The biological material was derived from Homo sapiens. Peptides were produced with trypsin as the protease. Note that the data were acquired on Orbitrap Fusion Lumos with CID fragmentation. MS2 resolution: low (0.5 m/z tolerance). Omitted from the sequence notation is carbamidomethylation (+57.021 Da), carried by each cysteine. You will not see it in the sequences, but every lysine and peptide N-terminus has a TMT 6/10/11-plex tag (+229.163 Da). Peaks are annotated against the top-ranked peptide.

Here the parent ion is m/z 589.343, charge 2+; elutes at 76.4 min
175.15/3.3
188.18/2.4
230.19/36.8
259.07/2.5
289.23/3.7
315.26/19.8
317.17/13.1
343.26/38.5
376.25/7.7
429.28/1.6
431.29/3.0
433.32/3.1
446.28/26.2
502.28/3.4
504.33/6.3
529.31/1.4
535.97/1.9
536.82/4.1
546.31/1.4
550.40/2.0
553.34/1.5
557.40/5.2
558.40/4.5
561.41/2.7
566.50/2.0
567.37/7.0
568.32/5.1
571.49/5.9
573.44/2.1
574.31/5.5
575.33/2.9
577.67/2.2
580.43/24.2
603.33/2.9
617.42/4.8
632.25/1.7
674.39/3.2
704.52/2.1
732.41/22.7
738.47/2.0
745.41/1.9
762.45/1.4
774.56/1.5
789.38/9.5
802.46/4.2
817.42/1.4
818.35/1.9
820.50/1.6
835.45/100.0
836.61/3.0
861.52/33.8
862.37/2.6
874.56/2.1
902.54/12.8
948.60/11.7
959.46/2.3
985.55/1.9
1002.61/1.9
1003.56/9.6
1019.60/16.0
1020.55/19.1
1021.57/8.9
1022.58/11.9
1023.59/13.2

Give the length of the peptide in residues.
The peptide has 8 residues.

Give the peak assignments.
| m/z | ion |
|---|---|
| 175.15 | y1 |
| 446.28 | y4 |
| 835.45 | y7 |
| 343.26 | b1 |
| 603.33 | b3 |
| 732.41 | b4 |
| 789.38 | b5 |
| 902.54 | b6 |
| 1003.56 | b7 |
| 259.07 | y2-NH3 |
| 557.40 | y5-H2O |
| 985.55 | b7-H2O |
| 315.26 | a1 |
| 704.52 | a4 |
| 874.56 | a6 |
| 580.43 | precursor-H2O(2+) |
| 836.61 | y7 13C |

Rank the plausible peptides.
LPYEGLTR - 0.99

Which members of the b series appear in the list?
b1, b3, b4, b5, b6 and b7.

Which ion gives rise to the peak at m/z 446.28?
m/z 446.28 is assigned as y4, that is, the last 4 residues (GLTR), charge 1+.